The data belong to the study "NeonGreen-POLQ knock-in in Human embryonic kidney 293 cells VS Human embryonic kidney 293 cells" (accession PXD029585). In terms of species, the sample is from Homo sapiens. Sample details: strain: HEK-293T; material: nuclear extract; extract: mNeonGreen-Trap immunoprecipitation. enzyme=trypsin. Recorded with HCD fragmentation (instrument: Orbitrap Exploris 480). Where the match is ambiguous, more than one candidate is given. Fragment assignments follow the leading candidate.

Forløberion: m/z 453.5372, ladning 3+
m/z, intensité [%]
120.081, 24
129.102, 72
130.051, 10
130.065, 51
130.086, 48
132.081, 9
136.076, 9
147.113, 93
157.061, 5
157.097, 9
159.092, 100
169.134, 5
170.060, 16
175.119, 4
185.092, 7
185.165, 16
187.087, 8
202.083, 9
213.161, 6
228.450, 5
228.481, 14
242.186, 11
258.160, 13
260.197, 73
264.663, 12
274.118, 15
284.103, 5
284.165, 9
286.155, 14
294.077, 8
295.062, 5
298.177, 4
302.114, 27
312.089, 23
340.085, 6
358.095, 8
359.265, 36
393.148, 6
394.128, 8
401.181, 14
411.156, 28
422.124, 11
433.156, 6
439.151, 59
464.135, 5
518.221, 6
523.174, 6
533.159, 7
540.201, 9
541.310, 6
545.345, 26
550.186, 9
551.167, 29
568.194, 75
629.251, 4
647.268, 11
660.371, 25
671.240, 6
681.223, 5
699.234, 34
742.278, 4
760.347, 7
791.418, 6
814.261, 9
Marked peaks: none made
Call: not identified